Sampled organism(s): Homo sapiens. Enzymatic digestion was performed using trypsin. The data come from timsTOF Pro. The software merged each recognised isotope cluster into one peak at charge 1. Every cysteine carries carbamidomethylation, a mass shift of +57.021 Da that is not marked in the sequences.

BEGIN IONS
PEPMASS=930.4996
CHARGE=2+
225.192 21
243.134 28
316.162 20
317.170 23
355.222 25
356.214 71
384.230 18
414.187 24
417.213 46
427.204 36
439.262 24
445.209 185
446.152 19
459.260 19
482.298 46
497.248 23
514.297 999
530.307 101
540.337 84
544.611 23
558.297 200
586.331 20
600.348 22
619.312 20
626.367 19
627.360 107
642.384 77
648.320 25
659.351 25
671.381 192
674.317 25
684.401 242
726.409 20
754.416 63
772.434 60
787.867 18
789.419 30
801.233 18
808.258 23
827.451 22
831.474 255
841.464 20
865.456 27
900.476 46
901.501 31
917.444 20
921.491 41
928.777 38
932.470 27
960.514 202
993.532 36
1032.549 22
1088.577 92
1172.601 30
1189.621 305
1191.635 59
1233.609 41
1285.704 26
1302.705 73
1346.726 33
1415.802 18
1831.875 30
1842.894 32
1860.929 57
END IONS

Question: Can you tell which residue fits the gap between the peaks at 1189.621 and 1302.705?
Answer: Gap 113.084: leucine or isoleucine (L/I), residue mass 113.084.

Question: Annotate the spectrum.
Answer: y4 514.297; y6 684.401; y7 831.474; y8 960.514; y9 1088.577; y10 1189.621; y11 1302.705; y12 1415.802; b4 445.209; b5 558.297; b6 671.381; b7 772.434; b8 900.476; b11 1233.609; b12 1346.726; y10-NH3 1172.601; b4-H2O 427.204; b7-H2O 754.416; precursor-H2O++ 921.491; int. LE 243.134

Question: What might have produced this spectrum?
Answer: MALELLTQEFGIPIER
Confidence: 0.99

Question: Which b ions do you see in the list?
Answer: b4, b5, b6, b7, b8, b11 and b12.

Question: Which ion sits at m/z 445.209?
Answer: m/z 445.209, ion b4, the first 4 residues (MALE), charge 1+.

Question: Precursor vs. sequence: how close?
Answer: theoretical_mz=930.5004; error=-0.9 ppm.

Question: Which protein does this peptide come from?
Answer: Alanine--tRNA ligase, cytoplasmic (AARS1, P49588), residues 117 to 132.